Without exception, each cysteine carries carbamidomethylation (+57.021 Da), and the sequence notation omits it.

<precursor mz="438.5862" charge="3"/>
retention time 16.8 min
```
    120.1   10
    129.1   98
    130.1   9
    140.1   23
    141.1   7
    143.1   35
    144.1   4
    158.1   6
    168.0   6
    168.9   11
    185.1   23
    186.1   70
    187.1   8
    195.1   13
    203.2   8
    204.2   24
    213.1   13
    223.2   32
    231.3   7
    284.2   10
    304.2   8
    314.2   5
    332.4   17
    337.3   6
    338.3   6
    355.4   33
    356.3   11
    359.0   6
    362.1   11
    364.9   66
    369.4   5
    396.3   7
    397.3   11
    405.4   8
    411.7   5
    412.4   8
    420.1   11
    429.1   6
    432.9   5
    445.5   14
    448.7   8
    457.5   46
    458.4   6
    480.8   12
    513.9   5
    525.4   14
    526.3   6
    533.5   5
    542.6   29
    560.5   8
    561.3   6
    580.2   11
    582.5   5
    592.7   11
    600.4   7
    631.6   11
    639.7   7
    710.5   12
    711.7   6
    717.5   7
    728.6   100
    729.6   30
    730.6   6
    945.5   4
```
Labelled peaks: 204.2 (y(2)) | 332.4 (y(3)) | 445.5 (y(4)) | 223.2 (y(4)^2) | 560.5 (y(5)) | 631.6 (y(6)) | 728.6 (y(7)) | 364.9 (y(7)^2) | 429.1 (y(8)^2) | 457.5 (y(9)^2) | 513.9 (y(10)^2) | 542.6 (y(11)^2) | 362.1 (y(11)^3) | 231.3 (b(2)) | 458.4 (b(5)) | 314.2 (y(3)-H2O) | 533.5 (y(11)-H2O^2) | 213.1 (b(2)-H2O) | 203.2 (a(2)) | 729.6 (y(7) isotope)
Proposed peptide: ETGIGKPADLKGK, confident
Mods: none; Theoretical neutral mass: 1312.7351 Da; Precursor error: +1.3 ppm; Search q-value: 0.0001; From protein: Putative aliphatic sulfonates-binding protein (KEC54_01430, A0AAX3WFX3); Organism: Methylorubrum extorquens; Observed mass: 1312.737 Da

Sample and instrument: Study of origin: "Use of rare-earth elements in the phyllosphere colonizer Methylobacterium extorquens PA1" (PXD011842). Organism of origin: Methylorubrum extorquens PA1. Recorded for this sample: strain: PA1; material: bacterial cells. Digestion protease: trypsin. The peptide ions were fragmented by HCD; the mass spectrometer was Orbitrap Fusion. Fragments were measured at unit resolution, so match them within 0.5 m/z.